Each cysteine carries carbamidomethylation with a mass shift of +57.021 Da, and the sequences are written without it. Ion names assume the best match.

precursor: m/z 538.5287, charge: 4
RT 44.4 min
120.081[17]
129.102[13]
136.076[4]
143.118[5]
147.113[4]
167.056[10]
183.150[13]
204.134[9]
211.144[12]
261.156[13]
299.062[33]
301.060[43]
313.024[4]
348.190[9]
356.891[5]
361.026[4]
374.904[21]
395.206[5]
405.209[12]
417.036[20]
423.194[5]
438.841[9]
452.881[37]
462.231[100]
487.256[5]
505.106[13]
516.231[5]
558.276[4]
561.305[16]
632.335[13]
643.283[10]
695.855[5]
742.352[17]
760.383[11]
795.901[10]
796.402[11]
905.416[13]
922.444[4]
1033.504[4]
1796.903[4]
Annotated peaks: [(147.11, "y1 +K"), (204.13, "y2 +G"), (261.16, "y3 +G"), (348.19, "y4 +S"), (405.21, "y5 +G"), (462.23, "y6 +G"), (561.31, "y7 +V"), (632.34, "y8 +A"), (423.19, "b4"), (643.28, "b6 +YG"), (742.35, "b7 +V"), (905.42, "b8 +Y"), (1033.50, "b9 +K"), (695.86, "b12 2+ +PLF"), (760.38, "b13 2+ +E"), (795.90, "b14 2+ +A"), (129.10, "y1-H2O"), (143.12, "a2"), (395.21, "a4"), (183.15, "PL-CO internal"), (211.14, "PL internal"), (487.26, "PLFE internal"), (120.08, "imm. F"), (136.08, "imm. Y"), (796.40, "b14 2+ isotope")]
Possible peptides: {"VADHYGVYKPLFEAVGGSGGK": "99%"}
PTMs: none; Theoretical neutral mass: 2150.0797 Da; Error: +2.8 ppm; Share of listed intensity explained: 61%; From protein: V-type proton ATPase subunit d 2 (ATP6V0D2, Q8N8Y2); Measured neutral mass: 2150.086 Da

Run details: The sample comes from Homo sapiens. Peptides were fragmented with HCD.